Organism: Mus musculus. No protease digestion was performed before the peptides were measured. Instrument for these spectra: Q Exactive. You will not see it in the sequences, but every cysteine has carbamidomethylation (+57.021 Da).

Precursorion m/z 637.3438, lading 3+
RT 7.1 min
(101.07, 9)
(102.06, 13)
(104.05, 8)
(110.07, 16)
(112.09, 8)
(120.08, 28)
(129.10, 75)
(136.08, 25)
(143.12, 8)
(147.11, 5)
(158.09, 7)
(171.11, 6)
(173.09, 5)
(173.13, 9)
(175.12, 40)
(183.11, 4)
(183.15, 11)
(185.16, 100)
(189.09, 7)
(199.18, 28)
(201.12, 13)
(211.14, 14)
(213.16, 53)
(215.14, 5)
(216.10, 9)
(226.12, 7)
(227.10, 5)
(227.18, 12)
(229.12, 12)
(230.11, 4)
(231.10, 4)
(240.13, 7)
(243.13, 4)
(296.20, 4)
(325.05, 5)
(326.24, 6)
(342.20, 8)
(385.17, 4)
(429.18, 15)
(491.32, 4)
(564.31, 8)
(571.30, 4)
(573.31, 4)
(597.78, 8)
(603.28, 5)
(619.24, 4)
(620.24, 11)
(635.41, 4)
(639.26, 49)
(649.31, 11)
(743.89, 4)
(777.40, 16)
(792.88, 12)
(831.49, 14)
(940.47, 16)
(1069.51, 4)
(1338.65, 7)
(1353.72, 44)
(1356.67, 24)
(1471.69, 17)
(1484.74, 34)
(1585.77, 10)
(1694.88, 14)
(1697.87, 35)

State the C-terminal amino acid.
Threonine, i.e. T.

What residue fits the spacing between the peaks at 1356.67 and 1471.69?
gap=115.02; residue=aspartate (D); residue mass=115.03

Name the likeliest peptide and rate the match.
IVLLDSSLEYKKGESQT (prob. 99%)

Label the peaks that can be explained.
649.31	y6
777.40	y7
940.47	y8
1069.51	y9
1356.67	y12
1471.69	y13
792.88	y14++
1697.87	y15
213.16	b2
326.24	b3
102.06	y1-H2O
230.11	y2-H2O
231.10	y2-NH3
1338.65	y12-H2O
185.16	a2
342.20	internal LLD
101.07	imm. Q
136.08	imm. Y

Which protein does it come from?
T-complex protein 1 subunit gamma (Cct3, P80318), residues 238 to 254.

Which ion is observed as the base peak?
The ion a2 gives the peak at m/z 185.16; it corresponds to the first 2 residues (IV), charge 1+, minus CO.